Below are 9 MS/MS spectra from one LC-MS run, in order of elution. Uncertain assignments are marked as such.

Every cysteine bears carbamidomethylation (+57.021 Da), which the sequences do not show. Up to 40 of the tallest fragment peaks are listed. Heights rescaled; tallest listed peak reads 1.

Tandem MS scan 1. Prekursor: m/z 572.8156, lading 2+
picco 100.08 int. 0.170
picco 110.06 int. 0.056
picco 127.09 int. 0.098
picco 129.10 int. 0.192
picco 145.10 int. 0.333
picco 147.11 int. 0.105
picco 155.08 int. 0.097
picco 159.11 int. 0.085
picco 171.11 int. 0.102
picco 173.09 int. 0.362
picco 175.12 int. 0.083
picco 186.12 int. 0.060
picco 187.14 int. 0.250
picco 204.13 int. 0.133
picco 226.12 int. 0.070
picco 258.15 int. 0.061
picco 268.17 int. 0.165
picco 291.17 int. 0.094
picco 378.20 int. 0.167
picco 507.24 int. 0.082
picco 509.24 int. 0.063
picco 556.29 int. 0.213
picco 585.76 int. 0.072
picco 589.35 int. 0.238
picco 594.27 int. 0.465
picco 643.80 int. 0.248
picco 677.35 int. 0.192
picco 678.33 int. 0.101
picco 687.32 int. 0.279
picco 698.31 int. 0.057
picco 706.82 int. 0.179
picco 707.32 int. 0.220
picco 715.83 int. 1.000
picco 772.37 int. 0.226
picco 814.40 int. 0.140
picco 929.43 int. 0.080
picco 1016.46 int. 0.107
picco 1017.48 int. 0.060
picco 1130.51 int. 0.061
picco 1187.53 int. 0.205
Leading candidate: INGRDPAFVR
Estimated confidence: 0.60
Not ruled out: something unlisted (confidence 0.40)
Fragment annotation:
y1	175.12
b5	556.29
y5	589.35
Likely also present: ATIGSVGNSDHGLESSGK (3+, m/z 572.61): y1 147.11, b2 173.09, y2 204.13, y3 291.17, y4 378.20, y5 507.24, y7 677.35, y8 814.40, y9 929.43, y10 1016.46, y11 1130.51, y12 1187.53

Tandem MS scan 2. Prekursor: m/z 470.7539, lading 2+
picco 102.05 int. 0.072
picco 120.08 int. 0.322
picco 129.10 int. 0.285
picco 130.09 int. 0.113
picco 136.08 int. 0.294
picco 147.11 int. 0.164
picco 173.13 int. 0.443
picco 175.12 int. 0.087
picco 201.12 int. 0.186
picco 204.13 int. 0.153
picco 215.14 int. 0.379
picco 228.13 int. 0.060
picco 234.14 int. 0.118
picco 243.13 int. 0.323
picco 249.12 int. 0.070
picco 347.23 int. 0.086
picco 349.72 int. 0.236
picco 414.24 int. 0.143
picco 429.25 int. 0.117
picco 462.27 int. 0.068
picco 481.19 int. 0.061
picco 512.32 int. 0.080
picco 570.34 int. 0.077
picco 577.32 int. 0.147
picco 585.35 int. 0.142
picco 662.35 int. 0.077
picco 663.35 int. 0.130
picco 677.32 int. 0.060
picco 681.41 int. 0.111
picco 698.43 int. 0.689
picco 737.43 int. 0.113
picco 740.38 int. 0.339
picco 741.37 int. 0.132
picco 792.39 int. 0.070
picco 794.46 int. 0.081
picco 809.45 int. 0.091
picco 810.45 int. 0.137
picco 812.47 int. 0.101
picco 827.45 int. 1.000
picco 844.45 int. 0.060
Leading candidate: ISYTEISK
Estimated confidence: 0.99
Mods: none
Monoisotopic mass: 939.4913 Da
Backbone bonds with an ion: 5 of 7
Protein match: Phenylalanine--tRNA ligase beta subunit (pheT, A0A6N2S8Z9)
Fragment annotation:
immonium E	102.05
y1-H2O	129.10
y1-NH3	130.09
immonium Y	136.08
y1	147.11
a2	173.13
b2	201.12
y2	234.14
y3	347.23
int(SYTE)	481.19
y5	577.32
y6	740.38

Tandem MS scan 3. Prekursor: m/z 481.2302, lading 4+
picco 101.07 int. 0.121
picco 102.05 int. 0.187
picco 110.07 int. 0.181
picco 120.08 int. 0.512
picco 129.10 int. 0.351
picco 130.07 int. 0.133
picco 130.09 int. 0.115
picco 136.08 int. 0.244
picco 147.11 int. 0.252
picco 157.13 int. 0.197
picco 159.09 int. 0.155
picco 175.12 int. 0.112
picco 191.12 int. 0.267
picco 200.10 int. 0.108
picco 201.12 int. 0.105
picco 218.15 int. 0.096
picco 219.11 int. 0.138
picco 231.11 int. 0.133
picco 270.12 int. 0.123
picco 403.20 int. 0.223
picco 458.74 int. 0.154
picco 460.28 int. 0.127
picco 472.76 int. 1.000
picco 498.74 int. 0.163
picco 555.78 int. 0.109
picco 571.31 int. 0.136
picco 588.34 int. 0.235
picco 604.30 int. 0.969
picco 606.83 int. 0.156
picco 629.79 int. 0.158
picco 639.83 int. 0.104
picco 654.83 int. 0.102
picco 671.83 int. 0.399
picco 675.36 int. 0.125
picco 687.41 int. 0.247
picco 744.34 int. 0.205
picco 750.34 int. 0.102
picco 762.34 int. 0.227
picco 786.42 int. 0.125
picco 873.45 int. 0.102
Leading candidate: QWDSPTPGHPERDIMR
Estimated confidence: 0.90
Mods: none
Monoisotopic mass: 1920.8901 Da
Backbone bonds with an ion: 5 of 15
Fragment annotation:
a1	101.07
immonium E	102.05
immonium H	110.07
immonium W	159.09
y1	175.12
y10^3+	403.20
y7^2+	458.74
y9^2+	555.78
y10^2+	604.30
y11^2+	654.83

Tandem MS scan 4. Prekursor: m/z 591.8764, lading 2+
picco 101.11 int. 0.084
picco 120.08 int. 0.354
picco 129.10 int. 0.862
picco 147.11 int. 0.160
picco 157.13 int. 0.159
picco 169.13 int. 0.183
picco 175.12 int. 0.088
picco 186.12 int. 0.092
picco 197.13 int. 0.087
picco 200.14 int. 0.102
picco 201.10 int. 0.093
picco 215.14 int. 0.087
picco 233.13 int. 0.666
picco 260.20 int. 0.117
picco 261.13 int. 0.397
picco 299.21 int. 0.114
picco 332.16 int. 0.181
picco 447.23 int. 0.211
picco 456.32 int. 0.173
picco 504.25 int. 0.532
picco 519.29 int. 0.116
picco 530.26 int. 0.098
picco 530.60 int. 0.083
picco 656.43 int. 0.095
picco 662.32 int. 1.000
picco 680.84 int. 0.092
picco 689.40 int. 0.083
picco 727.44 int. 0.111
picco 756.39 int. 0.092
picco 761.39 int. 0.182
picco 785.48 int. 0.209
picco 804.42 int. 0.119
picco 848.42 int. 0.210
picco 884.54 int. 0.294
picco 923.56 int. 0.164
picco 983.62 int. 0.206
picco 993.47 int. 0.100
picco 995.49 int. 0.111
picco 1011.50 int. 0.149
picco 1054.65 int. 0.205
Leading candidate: KAVVEVTPVLK
Estimated confidence: 0.99
Mods: none
Monoisotopic mass: 1181.7384 Da
Backbone bonds with an ion: 8 of 10
Fragment annotation:
a1	101.11
y1-H2O	129.10
y1	147.11
b2	200.14
y2	260.20
b3	299.21
y4	456.32
y6	656.43
b7	727.44
y7	785.48
y8	884.54
b9	923.56
y9	983.62
y10	1054.65
Likely also present: M[Oxidation]LAGKPYFSVASGGGTGR (3+, m/z 591.30): y1 175.12, b2 261.13, b3 332.16, y5 447.23, y6 504.25, y8 662.32, y9 761.39, y10 848.42, y11 995.49, b9 1011.50

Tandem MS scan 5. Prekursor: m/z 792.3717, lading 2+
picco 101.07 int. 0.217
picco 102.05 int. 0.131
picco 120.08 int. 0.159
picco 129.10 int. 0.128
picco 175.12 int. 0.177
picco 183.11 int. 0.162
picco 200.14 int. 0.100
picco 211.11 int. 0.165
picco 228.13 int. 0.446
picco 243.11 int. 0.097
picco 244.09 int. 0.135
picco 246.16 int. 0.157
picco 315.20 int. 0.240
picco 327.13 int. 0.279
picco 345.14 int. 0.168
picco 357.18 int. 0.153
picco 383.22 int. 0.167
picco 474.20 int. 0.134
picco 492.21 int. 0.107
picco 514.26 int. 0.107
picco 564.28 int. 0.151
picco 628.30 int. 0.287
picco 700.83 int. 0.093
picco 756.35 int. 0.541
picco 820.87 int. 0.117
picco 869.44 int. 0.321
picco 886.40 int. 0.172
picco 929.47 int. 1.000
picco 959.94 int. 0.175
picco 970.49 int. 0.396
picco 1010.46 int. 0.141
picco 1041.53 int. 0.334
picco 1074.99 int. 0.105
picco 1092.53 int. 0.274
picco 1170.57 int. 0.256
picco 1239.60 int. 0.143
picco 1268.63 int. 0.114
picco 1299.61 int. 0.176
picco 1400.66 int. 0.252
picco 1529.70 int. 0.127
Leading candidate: ESQFYPTDEQLAR
Estimated confidence: 0.90
Mods: none
Monoisotopic mass: 1582.7264 Da
Backbone bonds with an ion: 5 of 12
Fragment annotation:
immonium Q	101.07
a1	102.05
immonium F	120.08
y1	175.12
y2	246.16
b3-H2O	327.13
b3	345.14
b4-H2O	474.20
b4	492.21
y8	929.47
y9	1092.53
y10	1239.60
Likely also present: LNETFNQETEEATLQNMHAR (3+, m/z 792.70): b2 228.13, b3 357.18, y3 383.22, y4 514.26, y5 628.30, y6 756.35, y7 869.44, y8 970.49, y9 1041.53, y10 1170.57, y11 1299.61, y12 1400.66, y13 1529.70

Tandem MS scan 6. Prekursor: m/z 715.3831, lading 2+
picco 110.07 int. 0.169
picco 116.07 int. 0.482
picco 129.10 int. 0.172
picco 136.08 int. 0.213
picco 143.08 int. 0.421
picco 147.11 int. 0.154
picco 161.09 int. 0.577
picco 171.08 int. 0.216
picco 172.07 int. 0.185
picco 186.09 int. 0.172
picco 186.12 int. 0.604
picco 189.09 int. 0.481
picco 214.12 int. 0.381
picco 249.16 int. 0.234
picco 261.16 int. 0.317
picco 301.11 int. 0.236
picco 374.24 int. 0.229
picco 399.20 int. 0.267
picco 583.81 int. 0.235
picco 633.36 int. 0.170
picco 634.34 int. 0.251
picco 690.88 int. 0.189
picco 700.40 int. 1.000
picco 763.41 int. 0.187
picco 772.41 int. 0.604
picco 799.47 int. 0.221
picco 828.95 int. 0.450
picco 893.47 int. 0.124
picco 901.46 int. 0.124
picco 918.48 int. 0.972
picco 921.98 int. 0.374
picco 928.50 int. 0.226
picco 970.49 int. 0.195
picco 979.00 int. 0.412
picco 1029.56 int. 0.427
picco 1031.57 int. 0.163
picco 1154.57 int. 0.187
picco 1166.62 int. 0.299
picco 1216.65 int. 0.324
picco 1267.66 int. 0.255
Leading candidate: NVGQIPLFYNHK
Estimated confidence: 0.90
Mods: none
Monoisotopic mass: 1428.7514 Da
Backbone bonds with an ion: 4 of 11
Fragment annotation:
immonium H	110.07
y1-H2O	129.10
immonium Y	136.08
y1	147.11
a2	186.12
b2	214.12
b4	399.20
y7-NH3	901.46
y7	918.48
y8	1031.57
y10	1216.65
Likely also present: STNGEIYLTHTEVPTQLGGK (3+, m/z 715.70): b2 189.09, y3 261.16, y4 374.24, y7 700.40, y8 799.47, y9 928.50, y10 1029.56, y11 1166.62, y12 1267.66

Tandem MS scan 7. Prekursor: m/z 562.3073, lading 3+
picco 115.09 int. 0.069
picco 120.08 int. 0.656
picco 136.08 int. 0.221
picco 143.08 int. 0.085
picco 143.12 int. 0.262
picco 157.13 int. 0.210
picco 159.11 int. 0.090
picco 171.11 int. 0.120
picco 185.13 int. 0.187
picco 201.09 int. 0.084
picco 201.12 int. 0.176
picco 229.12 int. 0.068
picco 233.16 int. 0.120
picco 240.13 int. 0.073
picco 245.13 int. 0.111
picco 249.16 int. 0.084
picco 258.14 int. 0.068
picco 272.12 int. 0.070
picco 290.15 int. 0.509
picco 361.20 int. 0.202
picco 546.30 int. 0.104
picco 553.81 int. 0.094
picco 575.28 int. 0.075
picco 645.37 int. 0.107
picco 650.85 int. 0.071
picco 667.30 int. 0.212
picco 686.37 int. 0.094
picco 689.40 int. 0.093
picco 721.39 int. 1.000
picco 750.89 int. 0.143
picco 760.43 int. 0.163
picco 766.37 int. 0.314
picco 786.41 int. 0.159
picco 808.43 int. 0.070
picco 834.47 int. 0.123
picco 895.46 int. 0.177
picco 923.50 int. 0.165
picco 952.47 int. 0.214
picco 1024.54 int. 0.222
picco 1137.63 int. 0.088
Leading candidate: IAEAYLTYAEASVRK
Estimated confidence: 0.90
Mods: none
Monoisotopic mass: 1683.8832 Da
Backbone bonds with an ion: 9 of 14
Fragment annotation:
immonium Y	136.08
a2	157.13
b2	185.13
int(AEA)	272.12
y11^2+	650.85
y12^2+	686.37
y6	689.40
y13^2+	750.89
y7	760.43
y14^2+	786.41
y8	923.50
y9	1024.54
y10	1137.63
Likely also present: GISVVTDEFR (2+, m/z 561.79): b2 171.11, b3 258.14, y5 667.30, y6 766.37, y8 952.47

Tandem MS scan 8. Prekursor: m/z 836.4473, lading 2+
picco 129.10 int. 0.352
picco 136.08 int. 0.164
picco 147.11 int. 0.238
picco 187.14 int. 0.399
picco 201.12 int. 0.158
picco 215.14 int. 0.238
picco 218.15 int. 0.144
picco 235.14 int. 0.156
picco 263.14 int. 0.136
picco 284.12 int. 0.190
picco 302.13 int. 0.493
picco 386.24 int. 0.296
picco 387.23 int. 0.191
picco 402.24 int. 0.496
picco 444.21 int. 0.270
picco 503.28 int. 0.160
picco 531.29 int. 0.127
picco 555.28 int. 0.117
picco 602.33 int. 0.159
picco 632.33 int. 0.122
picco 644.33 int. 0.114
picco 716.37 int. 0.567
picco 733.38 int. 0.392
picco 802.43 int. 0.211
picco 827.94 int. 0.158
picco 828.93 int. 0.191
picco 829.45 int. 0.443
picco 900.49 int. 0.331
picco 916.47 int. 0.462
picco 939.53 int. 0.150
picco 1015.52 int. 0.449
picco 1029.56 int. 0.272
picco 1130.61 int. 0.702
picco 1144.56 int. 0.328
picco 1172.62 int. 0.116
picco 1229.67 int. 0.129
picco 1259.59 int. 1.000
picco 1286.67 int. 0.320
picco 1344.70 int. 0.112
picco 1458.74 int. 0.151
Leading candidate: RNWLYPLTQNPAAK
Estimated confidence: 0.90
Mods: none
Monoisotopic mass: 1670.8893 Da
Backbone bonds with an ion: 5 of 13
Fragment annotation:
y1-H2O	129.10
immonium Y	136.08
y1	147.11
y2-NH3	201.12
y2	218.15
y4	386.24
b5	733.38
parent-NH3^2+	827.94
y9	939.53
b9	1172.62
b10	1286.67
Likely also present: VSDIDEDAINAEINR (2+, m/z 837.39): b3 302.13, y4 531.29, y5 602.33, y6 716.37, y8 900.49, y9 1015.52, y10 1144.56, y11 1259.59

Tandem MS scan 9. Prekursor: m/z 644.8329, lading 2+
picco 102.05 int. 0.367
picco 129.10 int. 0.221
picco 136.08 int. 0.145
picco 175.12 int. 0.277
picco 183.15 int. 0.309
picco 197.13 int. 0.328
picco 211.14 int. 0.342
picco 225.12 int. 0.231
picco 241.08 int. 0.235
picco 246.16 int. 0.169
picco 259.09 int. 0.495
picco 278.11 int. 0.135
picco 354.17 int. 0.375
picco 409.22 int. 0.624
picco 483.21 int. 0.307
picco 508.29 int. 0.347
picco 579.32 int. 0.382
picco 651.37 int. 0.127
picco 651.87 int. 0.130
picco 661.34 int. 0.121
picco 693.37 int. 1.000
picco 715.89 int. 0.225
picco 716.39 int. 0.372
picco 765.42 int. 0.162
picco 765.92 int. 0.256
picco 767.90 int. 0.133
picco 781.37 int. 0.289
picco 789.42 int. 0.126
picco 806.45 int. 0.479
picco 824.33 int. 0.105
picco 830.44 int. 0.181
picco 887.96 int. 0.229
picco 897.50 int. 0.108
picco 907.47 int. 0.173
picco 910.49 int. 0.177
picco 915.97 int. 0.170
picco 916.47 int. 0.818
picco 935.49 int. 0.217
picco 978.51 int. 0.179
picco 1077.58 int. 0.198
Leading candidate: [Gln->pyro-Glu]-QIEELNAVYAR
Estimated confidence: 0.99
Mods: cyclisation to pyroglutamate on the N-terminus
Monoisotopic mass: 1287.6459 Da
Backbone bonds with an ion: 9 of 10
Fragment annotation:
immonium E	102.05
immonium Y	136.08
y1	175.12
a2	197.13
b2	225.12
int(EE-H2O)	241.08
y2	246.16
int(EE)	259.09
b3	354.17
y3	409.22
b4	483.21
y4	508.29
y5	579.32
y6	693.37
b7	781.37
y7-NH3	789.42
y7	806.45
y8	935.49

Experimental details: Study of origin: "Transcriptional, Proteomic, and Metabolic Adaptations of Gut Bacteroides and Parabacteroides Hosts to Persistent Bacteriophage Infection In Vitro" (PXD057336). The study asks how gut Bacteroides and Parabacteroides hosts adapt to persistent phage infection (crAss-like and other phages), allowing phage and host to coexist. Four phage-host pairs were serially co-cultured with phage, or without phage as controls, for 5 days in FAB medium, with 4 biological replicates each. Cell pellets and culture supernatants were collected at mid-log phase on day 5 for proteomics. Cleaved with trypsin. Spectra were acquired by HCD fragmentation; the instrument was Orbitrap Exploris 480.